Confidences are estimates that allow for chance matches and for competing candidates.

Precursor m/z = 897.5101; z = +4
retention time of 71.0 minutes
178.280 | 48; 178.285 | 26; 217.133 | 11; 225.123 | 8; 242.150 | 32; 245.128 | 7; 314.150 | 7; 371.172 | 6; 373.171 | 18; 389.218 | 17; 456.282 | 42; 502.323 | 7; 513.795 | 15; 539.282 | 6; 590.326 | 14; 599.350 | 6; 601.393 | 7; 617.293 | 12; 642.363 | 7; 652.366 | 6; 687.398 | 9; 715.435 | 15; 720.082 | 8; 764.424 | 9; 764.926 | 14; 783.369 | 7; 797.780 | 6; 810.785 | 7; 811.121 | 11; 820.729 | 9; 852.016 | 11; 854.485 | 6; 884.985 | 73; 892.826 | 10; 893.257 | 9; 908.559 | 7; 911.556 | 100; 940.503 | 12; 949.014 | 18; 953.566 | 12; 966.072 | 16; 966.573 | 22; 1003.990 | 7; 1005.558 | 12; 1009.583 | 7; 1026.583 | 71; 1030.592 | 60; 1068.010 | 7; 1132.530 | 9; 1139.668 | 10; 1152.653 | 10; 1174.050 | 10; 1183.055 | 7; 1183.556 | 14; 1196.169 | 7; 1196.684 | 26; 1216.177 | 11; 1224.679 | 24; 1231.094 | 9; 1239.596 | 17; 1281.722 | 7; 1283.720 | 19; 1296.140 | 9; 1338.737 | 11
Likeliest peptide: IQFISAVLHKPELLILDEPFSGLDPVNVELLK
Est. probability: 0.90
Formula: C169H272N38O47
Calculated monoisotopic mass: 3586.0062 Da
Share of listed intensity explained: 65%
Cleavages seen: 15 of 31
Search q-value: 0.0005
Protein: Uncharacterized ABC transporter ATP-binding protein YhaQ (yhaQ, C0SPB4)
Measured neutral mass: 3586.011 Da
Residues the ladder does not order: I1-Q2, I4-H9, K10-I15, P19-F20, P25-V26, E29-K32
Assignments:
ion	m/z
y8	911.556
y9	1026.583
b18^2	1030.592
y8^2	456.282
b2	242.150
y11	1196.684
b22^2	1224.679
b17^2 13C	966.573
y12	1283.720
int. SGLD	373.171
b3	389.218
b17^2	966.072
y9^2	513.795
y6	715.435
y14^2 13C	764.926
int. PFSGLD	617.293
b15^2	852.016
b24^2	1338.737
int. PF-CO	217.133
b22-NH3^2	1216.177
b24^3	892.826
b20^2	1152.653
y10	1139.668
y14^2	764.424
b18^3	687.398
parent-NH3^4	893.257
b2-NH3	225.123
int. PF	245.128
y4	502.323
y5	601.393
b21^2	1196.169
y12^2	642.363
b16^2	908.559
b9	1009.583
int. PVNVE	539.282
int. PVNVEL	652.366
b21^3	797.780
b23^3	854.485

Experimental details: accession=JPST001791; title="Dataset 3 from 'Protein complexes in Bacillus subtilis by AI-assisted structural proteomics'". Species: Bacillus subtilis subsp. subtilis str. 168. Experimental condition: strain: 168; material: cells, soluble proteome; treatment: in-cell crosslinking with DSSO; extract: crosslinked peptides enriched by cation exchange and size exclusion chromatography. The sample was digested using trypsin. Mass spectrometer used: Orbitrap Fusion Lumos.